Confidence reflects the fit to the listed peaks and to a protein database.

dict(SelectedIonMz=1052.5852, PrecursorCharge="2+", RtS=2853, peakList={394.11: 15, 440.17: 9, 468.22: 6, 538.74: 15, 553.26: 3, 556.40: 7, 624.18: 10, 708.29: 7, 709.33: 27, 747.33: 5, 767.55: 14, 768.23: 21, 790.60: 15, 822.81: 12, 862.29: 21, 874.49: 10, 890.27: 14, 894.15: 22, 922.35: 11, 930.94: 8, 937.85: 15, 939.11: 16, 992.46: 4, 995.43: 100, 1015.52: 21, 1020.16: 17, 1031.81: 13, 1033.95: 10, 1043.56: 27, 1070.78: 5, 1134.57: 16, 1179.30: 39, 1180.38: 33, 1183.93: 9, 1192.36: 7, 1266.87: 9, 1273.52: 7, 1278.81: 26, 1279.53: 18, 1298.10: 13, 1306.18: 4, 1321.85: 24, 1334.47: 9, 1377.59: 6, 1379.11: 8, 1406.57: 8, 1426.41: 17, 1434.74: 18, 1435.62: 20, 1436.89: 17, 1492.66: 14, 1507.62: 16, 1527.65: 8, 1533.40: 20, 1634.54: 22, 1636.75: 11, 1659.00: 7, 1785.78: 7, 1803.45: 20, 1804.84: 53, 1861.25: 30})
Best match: DLGALTVGVVTRPFTFEGPK (prob. 99%)
PTMs: none | Backbone bonds with an ion: 12 of 19
Ions assigned: 922.35: y8 | 1179.30: y10 | 1377.59: y12 | 1434.74: y13 | 1533.40: y14 | 767.55: y14²⁺ | 1634.54: y15 | 874.49: y16²⁺ | 995.43: y19²⁺ | 1279.53: b13 | 1426.41: b14 | 1527.65: b15 | 930.94: b18²⁺ | 553.26: b6-H2O | 1785.78: b17-H2O | 1043.56: precursor-H2O²⁺ | 1180.38: y10 iso1 | 1435.62: y13 iso1

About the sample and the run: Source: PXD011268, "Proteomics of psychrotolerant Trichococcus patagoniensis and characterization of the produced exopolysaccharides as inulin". The sample comes from Trichococcus patagoniensis. Recorded for this sample: strain: DSM 18806T; material: cells; treatment: growth at 0 °C; extract: French press lysate, in-gel tryptic digest; fraction: gel slice b. Digestion: trypsin. Spectra were acquired by CID fragmentation; the instrument was LTQ Orbitrap. Fragment masses are of low resolution, good to about 0.5 m/z.